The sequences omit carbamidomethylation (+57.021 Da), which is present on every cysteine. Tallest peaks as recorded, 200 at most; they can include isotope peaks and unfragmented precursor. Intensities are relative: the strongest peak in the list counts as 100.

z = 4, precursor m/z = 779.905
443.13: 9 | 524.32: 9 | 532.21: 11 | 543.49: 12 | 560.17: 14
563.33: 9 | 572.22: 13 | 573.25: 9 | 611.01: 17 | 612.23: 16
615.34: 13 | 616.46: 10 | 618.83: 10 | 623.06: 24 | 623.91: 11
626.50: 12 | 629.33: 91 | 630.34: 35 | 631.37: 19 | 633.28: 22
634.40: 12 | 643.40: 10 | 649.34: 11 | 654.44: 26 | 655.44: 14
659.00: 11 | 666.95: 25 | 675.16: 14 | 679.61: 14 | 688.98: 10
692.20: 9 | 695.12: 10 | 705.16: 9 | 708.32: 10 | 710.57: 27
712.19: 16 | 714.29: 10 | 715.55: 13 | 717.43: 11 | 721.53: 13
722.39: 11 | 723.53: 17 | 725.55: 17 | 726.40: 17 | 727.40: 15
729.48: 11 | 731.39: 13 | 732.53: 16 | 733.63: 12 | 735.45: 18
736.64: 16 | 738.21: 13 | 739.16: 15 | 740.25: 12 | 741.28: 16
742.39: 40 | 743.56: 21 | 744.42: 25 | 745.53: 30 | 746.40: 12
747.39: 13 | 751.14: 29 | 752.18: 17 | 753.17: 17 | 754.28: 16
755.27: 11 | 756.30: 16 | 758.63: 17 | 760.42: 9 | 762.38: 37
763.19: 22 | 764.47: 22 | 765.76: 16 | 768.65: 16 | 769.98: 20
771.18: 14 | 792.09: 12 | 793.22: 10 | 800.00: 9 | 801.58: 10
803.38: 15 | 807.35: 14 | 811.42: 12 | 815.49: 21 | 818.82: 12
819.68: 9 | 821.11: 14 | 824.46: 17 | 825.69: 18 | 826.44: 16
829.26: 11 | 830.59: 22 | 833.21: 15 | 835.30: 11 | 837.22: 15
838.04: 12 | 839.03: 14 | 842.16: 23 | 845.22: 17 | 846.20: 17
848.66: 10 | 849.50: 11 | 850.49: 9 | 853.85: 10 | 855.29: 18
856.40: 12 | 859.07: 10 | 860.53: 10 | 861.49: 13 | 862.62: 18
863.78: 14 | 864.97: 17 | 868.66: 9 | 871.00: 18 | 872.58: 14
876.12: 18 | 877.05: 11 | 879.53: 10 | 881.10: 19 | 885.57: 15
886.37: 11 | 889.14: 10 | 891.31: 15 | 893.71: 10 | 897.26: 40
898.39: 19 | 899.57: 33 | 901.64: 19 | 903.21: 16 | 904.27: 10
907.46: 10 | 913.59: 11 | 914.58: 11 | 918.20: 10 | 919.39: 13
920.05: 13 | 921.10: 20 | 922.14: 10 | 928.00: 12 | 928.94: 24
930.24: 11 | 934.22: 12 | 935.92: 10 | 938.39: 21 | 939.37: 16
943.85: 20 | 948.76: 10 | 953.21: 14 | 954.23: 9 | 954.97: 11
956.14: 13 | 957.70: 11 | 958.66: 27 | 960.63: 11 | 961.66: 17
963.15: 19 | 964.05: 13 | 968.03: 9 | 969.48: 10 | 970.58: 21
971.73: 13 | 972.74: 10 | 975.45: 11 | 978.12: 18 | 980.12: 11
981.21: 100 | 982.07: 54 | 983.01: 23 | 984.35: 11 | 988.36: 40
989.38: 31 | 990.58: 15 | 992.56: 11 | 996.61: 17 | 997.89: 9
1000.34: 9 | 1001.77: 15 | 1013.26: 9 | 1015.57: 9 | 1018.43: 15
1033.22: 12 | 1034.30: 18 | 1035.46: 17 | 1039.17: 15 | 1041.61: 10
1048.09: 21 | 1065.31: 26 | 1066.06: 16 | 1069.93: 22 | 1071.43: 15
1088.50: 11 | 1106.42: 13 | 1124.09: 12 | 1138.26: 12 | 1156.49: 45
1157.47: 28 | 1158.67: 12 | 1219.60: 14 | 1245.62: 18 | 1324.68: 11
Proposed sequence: EFLAATEPEPAPAPAPEEWLDILGNGLLR, 90%
Calculated mass: 3115.5866 Da | Share of listed intensity explained: 19% | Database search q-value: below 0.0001 | From protein: Peptidyl-prolyl cis-trans isomerase FKBP8 (Fkbp8, O35465) | Measured neutral mass: 3115.591 Da
Labelled peaks: 572.22 = y5+, 629.33 = y6+, 742.39 = y7+, 970.58 = y9+, 897.26 = y16++, 981.21 = y18++, 532.21 = b5+, 633.28 = b6+, 762.38 = b7+, 988.36 = b9+, 1156.49 = b11+, 1324.68 = b13+, 630.34 = y6+ iso1, 634.40 = b6+ iso1, 743.56 = y7+ iso1, 763.19 = b7+ iso1, 971.73 = y9+ iso1, 989.38 = b9+ iso1, 1157.47 = b11+ iso1

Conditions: Material from Mus musculus was analysed. Sample details: material: pulmonary artery smooth muscle cells; treatment: hypoxia. Digest: trypsin. The mass spectrometer used for acquisition was Orbitrap Fusion ETD. Fragment tolerance: 0.5 m/z.